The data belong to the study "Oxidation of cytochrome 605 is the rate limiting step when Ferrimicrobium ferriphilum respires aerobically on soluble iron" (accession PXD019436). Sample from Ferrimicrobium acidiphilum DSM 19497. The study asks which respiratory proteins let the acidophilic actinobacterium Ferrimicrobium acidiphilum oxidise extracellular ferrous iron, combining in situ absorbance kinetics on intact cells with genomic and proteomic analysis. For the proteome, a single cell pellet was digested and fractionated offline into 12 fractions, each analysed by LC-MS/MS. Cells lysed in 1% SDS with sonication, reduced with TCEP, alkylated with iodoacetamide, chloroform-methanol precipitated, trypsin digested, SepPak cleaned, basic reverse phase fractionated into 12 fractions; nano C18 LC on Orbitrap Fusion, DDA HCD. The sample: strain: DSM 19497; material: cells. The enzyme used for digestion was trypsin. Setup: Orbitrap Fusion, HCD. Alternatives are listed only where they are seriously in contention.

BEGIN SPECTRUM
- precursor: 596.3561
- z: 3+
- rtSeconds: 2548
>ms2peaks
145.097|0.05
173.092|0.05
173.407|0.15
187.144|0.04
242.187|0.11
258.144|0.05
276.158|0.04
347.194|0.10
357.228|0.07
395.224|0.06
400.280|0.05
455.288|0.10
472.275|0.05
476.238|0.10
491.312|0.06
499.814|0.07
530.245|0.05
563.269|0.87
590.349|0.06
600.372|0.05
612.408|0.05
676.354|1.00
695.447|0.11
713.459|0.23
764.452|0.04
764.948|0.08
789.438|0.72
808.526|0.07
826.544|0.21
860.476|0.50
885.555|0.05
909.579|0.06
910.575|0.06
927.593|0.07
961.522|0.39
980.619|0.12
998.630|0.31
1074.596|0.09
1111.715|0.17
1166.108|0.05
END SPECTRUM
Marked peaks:
276.158 y2
347.194 y3
476.238 y4
563.269 y5
676.354 y6
789.438 y7
395.224 y7++
860.476 y8
961.522 y9
242.187 b2
612.408 b6
713.459 b7
357.228 b7++
826.544 b8
927.593 b9
998.630 b10
499.814 b10++
1111.715 b11
258.144 y2-H2O
695.447 b7-H2O
808.526 b8-H2O
909.579 b9-H2O
910.575 b9-NH3
455.288 b9-H2O++
980.619 b10-H2O
590.349 precursor-H2O+++
145.097 TA-CO internal
173.092 TA internal
Peptide candidates:
1. LKLGSLTLTALLSEAEK (0.99)
PTMs: none
Molecular formula: C80H143N19O26
Intensity explained: 88%
Source protein: Integration host factor-like helix-two turn-helix domain-containing protein (FEAC_19520, A0A0D8FVS0)
Position in protein: 33-49
Protein's organism: Ferrimicrobium acidiphilum
Observed mass: 1786.046 Da